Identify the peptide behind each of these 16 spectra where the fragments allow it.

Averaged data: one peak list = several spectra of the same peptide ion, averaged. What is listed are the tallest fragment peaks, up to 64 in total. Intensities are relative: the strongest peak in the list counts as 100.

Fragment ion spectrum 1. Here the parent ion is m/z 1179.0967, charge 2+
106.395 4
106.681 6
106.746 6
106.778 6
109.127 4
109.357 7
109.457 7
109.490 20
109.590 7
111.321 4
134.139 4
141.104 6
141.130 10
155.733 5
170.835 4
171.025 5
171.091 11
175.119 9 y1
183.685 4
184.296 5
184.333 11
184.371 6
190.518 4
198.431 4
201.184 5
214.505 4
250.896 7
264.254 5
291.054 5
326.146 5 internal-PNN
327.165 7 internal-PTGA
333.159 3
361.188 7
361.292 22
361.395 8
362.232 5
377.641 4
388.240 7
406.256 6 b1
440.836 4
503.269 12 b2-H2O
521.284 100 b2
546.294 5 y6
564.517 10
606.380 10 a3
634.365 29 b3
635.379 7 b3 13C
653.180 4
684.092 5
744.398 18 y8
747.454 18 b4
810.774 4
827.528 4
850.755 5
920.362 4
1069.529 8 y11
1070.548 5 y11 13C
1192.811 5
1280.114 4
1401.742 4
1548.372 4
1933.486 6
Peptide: [iTRAQ8plex]-TDIIFFC[Carbamidomethyl]SPNNPTGAAATR [0.90]
Mods: an iTRAQ 8-plex tag on the N-terminus and carbamidomethylation on C7
Calculated mass: 2356.1788 Da
Protein: LL-diaminopimelate aminotransferase, chloroplastic (DAP, Q93ZN9)

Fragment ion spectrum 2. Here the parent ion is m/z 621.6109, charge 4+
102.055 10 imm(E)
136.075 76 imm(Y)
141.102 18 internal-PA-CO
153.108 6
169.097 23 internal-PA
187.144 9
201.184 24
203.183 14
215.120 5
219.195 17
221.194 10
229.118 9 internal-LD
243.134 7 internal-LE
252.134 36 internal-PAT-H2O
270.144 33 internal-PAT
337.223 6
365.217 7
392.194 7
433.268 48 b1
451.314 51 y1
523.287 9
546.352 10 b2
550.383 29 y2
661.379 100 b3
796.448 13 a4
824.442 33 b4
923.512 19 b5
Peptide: [iTRAQ8plex]-QLDYVPATISALEEVVK[iTRAQ8plex] [0.90]
Mods: an iTRAQ 8-plex tag on the N-terminus and an iTRAQ 8-plex tag on K17
Calculated mass: 2482.4144 Da

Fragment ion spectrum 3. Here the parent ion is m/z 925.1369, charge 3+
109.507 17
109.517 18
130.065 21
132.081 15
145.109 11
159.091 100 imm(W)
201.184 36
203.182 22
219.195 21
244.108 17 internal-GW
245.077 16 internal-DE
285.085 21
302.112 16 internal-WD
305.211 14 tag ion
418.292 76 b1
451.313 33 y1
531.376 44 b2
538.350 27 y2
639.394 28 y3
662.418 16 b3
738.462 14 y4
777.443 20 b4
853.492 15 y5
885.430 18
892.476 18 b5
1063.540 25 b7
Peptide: [iTRAQ8plex]-LLMDDNGLGWDEAWDVTSK[iTRAQ8plex] [0.99]
Mods: an iTRAQ 8-plex tag on the N-terminus and an iTRAQ 8-plex tag on K19
Calculated mass: 2772.3890 Da
Protein: Alpha-glucan phosphorylase 2, cytosolic (PHS2, Q9SD76)

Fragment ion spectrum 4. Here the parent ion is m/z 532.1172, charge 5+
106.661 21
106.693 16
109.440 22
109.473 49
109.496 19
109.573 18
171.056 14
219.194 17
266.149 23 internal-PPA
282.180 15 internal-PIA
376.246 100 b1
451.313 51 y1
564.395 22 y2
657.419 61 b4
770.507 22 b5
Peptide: [iTRAQ8plex]-APIAILGAEIDQMSPPALLK[iTRAQ8plex] [0.90]
Mods: an iTRAQ 8-plex tag on the N-terminus and an iTRAQ 8-plex tag on K20
Calculated mass: 2655.5495 Da

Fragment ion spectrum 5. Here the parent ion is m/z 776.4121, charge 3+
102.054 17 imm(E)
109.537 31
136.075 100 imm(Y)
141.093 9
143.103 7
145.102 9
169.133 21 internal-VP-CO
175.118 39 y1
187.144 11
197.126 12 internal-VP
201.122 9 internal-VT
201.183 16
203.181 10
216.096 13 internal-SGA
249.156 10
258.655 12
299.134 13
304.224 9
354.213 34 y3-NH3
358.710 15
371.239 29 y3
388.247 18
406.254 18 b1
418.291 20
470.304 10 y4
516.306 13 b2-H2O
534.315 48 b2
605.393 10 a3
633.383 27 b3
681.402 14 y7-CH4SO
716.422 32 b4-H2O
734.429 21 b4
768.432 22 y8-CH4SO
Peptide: [iTRAQ8plex]-TQVTIEYINESGAM[Oxidation]VPVR [0.90]
Mods: an iTRAQ 8-plex tag on the N-terminus and oxidation on M14
Calculated mass: 2326.2146 Da
Protein: S-adenosylmethionine synthase 4 (METK4, Q9LUT2)

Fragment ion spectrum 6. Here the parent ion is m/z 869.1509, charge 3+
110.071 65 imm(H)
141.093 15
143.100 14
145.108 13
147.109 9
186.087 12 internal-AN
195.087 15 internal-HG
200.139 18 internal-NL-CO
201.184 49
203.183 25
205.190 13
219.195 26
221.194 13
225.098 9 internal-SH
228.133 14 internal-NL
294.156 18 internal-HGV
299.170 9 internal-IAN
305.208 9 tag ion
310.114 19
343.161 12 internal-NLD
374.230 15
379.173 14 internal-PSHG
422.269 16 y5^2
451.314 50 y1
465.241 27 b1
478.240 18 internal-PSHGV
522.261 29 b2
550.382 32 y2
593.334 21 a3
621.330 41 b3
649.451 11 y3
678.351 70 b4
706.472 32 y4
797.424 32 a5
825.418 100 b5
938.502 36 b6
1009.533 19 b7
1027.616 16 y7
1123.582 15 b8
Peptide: [iTRAQ8plex]-C[Carbamidomethyl]GVGFIANLDNIPSHGVVK[iTRAQ8plex] [0.99]
Mods: an iTRAQ 8-plex tag on the N-terminus, carbamidomethylation on C1 and an iTRAQ 8-plex tag on K19
Calculated mass: 2604.4308 Da
Protein: Ferredoxin-dependent glutamate synthase 1, chloroplastic/mitochondrial (GLU1, Q9ZNZ7)

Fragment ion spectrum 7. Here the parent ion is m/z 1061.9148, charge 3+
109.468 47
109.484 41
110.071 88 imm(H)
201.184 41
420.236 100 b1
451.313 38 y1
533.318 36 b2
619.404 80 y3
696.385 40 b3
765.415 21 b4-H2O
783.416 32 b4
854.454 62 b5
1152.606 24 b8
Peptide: [iTRAQ8plex]-DIYSALNAVSGHYVSFGPTAPIPAK[iTRAQ8plex] [0.90]
Mods: an iTRAQ 8-plex tag on the N-terminus and an iTRAQ 8-plex tag on K25
Calculated mass: 3182.7226 Da
Protein: Photosystem II repair protein PSB27-H1, chloroplastic (PSB27-1, Q9LR64)

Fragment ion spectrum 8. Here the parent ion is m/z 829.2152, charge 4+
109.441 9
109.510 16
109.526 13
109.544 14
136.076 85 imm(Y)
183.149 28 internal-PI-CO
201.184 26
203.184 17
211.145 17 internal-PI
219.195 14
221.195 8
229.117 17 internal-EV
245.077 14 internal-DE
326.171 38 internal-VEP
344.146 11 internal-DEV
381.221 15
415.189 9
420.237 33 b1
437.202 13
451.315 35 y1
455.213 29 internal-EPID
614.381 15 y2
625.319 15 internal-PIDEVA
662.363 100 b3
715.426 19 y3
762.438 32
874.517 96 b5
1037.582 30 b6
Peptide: [iTRAQ8plex]-DIEVLYLVEPIDEVAIQNLQTYK[iTRAQ8plex] [0.90]
Mods: an iTRAQ 8-plex tag on the N-terminus and an iTRAQ 8-plex tag on K23
Calculated mass: 3312.8318 Da
Protein: Heat shock protein 90-5, chloroplastic (HSP90-5, Q9SIF2)

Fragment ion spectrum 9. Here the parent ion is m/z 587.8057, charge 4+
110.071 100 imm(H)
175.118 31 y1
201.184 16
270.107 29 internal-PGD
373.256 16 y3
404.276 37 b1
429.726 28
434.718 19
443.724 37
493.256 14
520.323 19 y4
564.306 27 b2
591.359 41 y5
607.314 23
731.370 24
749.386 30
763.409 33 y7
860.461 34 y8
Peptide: [iTRAQ8plex]-VC[Carbamidomethyl]PSHVLDFQ[Deamidated]PGDAFVVR [0.90]
Mods: an iTRAQ 8-plex tag on the N-terminus, carbamidomethylation on C2 and deamidation on Q10
Calculated mass: 2347.1938 Da
Protein: Beta carbonic anhydrase 1, chloroplastic (BCA1, P27140)

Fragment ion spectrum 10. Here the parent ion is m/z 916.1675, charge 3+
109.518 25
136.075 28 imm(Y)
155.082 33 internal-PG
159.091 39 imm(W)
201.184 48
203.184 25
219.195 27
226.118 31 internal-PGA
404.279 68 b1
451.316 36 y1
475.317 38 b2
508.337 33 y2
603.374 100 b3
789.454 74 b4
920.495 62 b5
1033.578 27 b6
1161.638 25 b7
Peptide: [iTRAQ8plex]-VAQWMLQIPGATSYMGSIGK[iTRAQ8plex] [0.90]
Mods: an iTRAQ 8-plex tag on the N-terminus and an iTRAQ 8-plex tag on K20
Calculated mass: 2745.4807 Da
Protein: Adenosine kinase 2 (ADK2, Q9LZG0)

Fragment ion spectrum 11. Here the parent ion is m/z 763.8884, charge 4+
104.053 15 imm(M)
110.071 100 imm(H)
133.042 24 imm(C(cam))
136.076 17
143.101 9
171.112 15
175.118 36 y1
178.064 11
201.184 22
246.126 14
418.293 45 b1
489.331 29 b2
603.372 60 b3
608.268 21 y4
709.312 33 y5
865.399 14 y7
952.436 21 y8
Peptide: [iTRAQ8plex]-LANPTFGDLNHLISATMSGVTC[Carbamidomethyl]C[Carbamidomethyl]LR [0.90]
Mods: an iTRAQ 8-plex tag on the N-terminus, carbamidomethylation on C22 and carbamidomethylation on C23
Calculated mass: 3051.5247 Da

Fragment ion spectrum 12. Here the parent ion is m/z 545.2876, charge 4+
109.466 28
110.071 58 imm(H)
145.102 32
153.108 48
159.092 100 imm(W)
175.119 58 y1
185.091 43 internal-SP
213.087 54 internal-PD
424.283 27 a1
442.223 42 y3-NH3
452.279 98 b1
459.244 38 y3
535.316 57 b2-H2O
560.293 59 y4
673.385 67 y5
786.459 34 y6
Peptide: [iTRAQ8plex]-FTSPPDWQEILTHFR [0.90]
Mods: an iTRAQ 8-plex tag on the N-terminus
Calculated mass: 2177.1212 Da
Protein: ABC transporter E family member 2 (ABCE2, Q8LPJ4)

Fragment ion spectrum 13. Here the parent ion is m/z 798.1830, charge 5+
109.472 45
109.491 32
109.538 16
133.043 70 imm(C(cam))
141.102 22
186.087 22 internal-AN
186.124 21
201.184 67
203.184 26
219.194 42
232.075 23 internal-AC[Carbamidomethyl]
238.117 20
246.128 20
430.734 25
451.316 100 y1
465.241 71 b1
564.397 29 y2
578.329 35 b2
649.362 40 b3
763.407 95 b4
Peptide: [iTRAQ8plex]-C[Carbamidomethyl]IANPAC[Carbamidomethyl]AANVAC[Carbamidomethyl]LQTC[Carbamidomethyl]NNRPDETEC[Carbamidomethyl]QIK[iTRAQ8plex] [0.60]

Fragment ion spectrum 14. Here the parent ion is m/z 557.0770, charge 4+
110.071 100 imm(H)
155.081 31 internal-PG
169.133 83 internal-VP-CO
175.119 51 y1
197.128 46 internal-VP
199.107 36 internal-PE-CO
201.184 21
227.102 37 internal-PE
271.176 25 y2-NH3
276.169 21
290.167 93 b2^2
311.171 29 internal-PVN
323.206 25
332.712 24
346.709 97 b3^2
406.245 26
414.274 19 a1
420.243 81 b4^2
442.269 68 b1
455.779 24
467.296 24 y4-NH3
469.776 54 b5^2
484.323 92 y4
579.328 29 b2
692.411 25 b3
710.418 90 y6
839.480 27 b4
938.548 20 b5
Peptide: [iTRAQ8plex]-HHLFVPGPVNIPEPVIR [0.99]
Mods: an iTRAQ 8-plex tag on the N-terminus
Calculated mass: 2224.2787 Da
Protein: Serine--glyoxylate aminotransferase (AGT1, Q56YA5)

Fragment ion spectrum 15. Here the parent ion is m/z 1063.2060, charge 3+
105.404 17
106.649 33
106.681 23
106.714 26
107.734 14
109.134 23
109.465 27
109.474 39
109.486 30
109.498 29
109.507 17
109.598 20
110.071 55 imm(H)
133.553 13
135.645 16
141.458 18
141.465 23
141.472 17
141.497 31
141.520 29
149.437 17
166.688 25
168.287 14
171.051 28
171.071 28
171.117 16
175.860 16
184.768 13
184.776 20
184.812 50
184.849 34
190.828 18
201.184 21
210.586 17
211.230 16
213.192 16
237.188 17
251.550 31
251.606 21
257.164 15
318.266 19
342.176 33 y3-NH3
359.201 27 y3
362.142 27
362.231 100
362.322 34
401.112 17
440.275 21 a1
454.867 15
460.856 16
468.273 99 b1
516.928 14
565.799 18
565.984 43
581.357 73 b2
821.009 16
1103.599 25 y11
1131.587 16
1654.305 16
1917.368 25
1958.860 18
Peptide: [iTRAQ8plex]-YIPSNTFSHYDQVLDTTAMLGAVPSR [0.60]

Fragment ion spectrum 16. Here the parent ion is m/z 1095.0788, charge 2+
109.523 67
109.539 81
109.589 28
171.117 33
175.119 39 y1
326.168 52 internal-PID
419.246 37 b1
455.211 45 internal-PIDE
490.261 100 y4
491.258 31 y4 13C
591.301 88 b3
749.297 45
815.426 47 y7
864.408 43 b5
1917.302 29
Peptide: [iTRAQ8plex]-NGDWSIVQGLPIDEVSR [0.90]
Mods: an iTRAQ 8-plex tag on the N-terminus
Calculated mass: 2188.1431 Da
Protein: Malate dehydrogenase 1, cytoplasmic (MDH1, P93819)

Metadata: Material from Arabidopsis thaliana was analysed. Fragmentation = HCD.